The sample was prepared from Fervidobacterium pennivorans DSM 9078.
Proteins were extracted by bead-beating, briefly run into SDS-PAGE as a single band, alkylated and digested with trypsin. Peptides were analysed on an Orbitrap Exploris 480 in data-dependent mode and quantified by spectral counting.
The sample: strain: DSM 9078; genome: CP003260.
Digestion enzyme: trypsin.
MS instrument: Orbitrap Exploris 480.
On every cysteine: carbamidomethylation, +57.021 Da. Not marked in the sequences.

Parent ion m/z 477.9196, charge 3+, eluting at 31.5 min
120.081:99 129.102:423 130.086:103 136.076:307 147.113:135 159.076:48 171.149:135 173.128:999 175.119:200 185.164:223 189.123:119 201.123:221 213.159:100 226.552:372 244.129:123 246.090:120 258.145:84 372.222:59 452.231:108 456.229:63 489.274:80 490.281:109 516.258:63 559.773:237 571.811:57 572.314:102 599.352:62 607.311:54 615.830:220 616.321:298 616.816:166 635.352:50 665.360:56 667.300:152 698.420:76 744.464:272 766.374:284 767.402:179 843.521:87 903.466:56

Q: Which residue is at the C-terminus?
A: That is lysine (K).

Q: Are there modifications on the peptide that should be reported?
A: Negative.

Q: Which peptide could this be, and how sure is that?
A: SILSGAHMSICKK
Confidence in the match: 0.99

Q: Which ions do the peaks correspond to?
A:
| m/z | ion |
|---|---|
| 129.102 | y1-H2O |
| 130.086 | y1-NH3 |
| 147.113 | y1 |
| 173.128 | a2 |
| 201.123 | b2 |
| 258.145 | LSG internal |
| 452.231 | y7++ |
| 516.258 | y9++ |
| 559.773 | y10++ |
| 607.311 | y11-H2O++ |
| 616.321 | y11++ |
| 635.352 | y5 |
| 903.466 | y7 |

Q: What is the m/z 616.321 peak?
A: At m/z 616.321: y11++, corresponding to the last 11 residues (LSGAHMSICKK), charge 2+.